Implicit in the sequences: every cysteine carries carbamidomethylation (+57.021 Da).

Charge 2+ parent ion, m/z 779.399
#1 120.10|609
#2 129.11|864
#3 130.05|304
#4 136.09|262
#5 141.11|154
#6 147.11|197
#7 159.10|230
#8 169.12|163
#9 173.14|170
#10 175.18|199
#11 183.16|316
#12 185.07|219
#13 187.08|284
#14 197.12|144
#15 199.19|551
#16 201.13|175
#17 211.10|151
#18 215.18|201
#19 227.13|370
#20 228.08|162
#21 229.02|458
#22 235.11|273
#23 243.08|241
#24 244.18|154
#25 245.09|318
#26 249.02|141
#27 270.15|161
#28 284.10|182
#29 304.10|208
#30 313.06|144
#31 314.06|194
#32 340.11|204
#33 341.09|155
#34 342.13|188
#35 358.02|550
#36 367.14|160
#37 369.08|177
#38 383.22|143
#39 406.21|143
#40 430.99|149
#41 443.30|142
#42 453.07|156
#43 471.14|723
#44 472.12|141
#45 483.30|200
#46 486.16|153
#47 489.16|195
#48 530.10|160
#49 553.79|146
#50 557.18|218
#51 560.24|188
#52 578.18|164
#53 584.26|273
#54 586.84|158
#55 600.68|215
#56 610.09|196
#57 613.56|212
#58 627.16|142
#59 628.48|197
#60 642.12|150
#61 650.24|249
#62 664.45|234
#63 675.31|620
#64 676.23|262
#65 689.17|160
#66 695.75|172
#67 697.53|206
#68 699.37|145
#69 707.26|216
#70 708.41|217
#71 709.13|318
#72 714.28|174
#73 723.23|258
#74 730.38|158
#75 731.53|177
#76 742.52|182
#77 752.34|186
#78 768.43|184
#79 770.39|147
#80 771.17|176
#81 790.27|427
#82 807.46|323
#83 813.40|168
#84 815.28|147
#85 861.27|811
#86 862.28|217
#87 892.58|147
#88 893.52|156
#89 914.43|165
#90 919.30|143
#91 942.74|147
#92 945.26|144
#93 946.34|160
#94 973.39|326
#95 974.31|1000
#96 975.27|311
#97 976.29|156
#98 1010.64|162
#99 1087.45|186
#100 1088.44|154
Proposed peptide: LLDELLADWANER - very high, 99%
PTMs: none | Formula: C69H108N18O23 | Calculated monoisotopic mass: 1556.7835 Da | Bonds covered: 10 of 12
Annotated peaks: 159.10 = W immonium, 175.18 = y1, 199.19 = a2, 227.13 = b2, 304.10 = y2, 314.06 = a3, 342.13 = b3, 453.07 = b4-H2O, 471.14 = b4, 489.16 = y4, 584.26 = b5, 675.31 = y5, 676.23 = y5+i, 768.43 = b7, 770.39 = parent-H2O^2, 790.27 = y6, 861.27 = y7, 862.28 = y7+i, 974.31 = y8, 975.27 = y8+i, 1087.45 = y9, 1088.44 = y9+i

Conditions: Species in the dataset: Drosophila melanogaster and Homo sapiens. Experimental condition: strain: S2. Proteolysis was carried out with trypsin. Acquisition was done on Orbitrap Fusion. Fragments were measured at unit resolution, so match them within 0.5 m/z.